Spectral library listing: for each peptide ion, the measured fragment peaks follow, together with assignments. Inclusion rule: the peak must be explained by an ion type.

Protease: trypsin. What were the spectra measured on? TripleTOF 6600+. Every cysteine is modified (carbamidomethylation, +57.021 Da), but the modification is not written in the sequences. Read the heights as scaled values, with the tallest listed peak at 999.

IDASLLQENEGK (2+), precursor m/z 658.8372
147.112   69 = y1
159.076   115 = int AS
186.124   46 = y2-18
201.124   92 = a2
204.135   92 = y2
229.121   413 = b2
274.105   92 = int DAS
300.160   184 = b3
369.178   207 = b4-18
387.189   274 = b4
447.220   138 = y4
482.262   184 = b5-18
500.268   300 = b5
576.265   263 = y5
649.843   207 = precursor-18^2+
687.298   138 = y6-17
704.323   616 = y6
817.410   999 = y7
930.492   528 = y8
1017.524   584 = y9
1070.539   46 = y10-18
1088.551   316 = y10
1113.538   69 = b10
1185.571   69 = y11-18
1203.591   513 = y11
Match confidence: 0.99

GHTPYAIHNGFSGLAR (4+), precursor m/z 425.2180
120.078   794 = F immonium
175.119   141 = y1
195.085   188 = b2
246.153   375 = y2
296.136   425 = b3
416.261   999 = y4
496.245   141 = b9^2+
503.292   587 = y5
515.748   188 = b10-18^2+
661.810   70 = b13-17^2+
670.304   94 = b13^2+
753.358   102 = b15-18^2+
803.402   40 = y8-18
1031.469   141 = b10-17
1048.504   195 = b10
1195.573   235 = b11
1264.599   94 = b12-18
1321.612   96 = b13-18
Match confidence: 0.99

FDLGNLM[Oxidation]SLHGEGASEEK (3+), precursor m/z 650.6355
120.081   706 = F immonium
130.087   26 = y1-17
147.112   49 = y1
172.074   23 = int GN
201.125   49 = int SL
229.120   23 = int DL
235.108   385 = a2
258.144   34 = y2-18
263.104   676 = b2
276.157   111 = y2
285.156   57 = int LGN
358.178   15 = b3-18
376.186   97 = b3
405.197   15 = y3
415.197   20 = b4-18
433.210   30 = b4
492.228   55 = y4
529.247   23 = b5-18
530.223   46 = b5-17
572.270   83 = y11^2+
620.280   80 = y6
636.781   23 = y12-18^2+
749.330   30 = y7
778.859   23 = y15-18^2+
806.355   232 = y8
893.407   43 = b17-18^2+
893.896   19 = b17-17^2+
943.411   220 = y9
989.479   26 = b9-18
1056.508   26 = y10
1143.529   66 = y11
1226.563   23 = y12-64
1290.564   290 = y12
1339.654   45 = y13-64
1403.651   220 = y13
1510.708   117 = y15-64
1517.689   233 = y14
1557.692   61 = y15-17
1574.713   999 = y15
1623.804   170 = y16-64
1670.779   57 = y16-17
1687.802   742 = y16
1738.821   30 = y17-64
1802.818   287 = y17
1949.892   116 = precursor
Match confidence: 0.99